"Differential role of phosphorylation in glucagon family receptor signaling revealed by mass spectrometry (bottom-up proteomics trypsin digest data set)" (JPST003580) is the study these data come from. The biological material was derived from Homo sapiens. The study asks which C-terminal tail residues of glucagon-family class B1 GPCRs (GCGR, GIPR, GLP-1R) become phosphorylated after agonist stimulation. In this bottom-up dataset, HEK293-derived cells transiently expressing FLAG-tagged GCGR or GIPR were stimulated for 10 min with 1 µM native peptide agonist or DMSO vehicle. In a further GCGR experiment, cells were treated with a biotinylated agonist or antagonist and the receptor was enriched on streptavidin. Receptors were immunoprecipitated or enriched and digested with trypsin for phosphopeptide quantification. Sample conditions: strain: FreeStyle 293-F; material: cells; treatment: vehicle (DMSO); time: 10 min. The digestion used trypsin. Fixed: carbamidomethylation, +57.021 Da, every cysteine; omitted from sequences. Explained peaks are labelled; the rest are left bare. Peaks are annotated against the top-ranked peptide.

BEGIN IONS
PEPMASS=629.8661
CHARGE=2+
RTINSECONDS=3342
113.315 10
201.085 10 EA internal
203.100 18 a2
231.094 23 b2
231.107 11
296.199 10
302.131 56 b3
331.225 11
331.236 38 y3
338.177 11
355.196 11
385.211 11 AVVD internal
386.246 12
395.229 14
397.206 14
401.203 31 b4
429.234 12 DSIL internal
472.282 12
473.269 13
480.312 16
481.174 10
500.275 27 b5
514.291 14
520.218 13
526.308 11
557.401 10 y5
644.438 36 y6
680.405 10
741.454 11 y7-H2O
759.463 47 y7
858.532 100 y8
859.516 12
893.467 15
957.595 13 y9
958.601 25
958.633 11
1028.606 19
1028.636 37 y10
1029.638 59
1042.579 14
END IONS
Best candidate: TEAVVDSILAIK (99%)
Mods: none | Formula: C56H99N13O19 | Precursor mass error: -0.3 ppm | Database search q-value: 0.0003 | Taxon: Homo sapiens | Observed mass: 1257.718 Da | Cleavage: one end was not made by the enzyme | Stretches of unproven order: T1-E2, A10-K12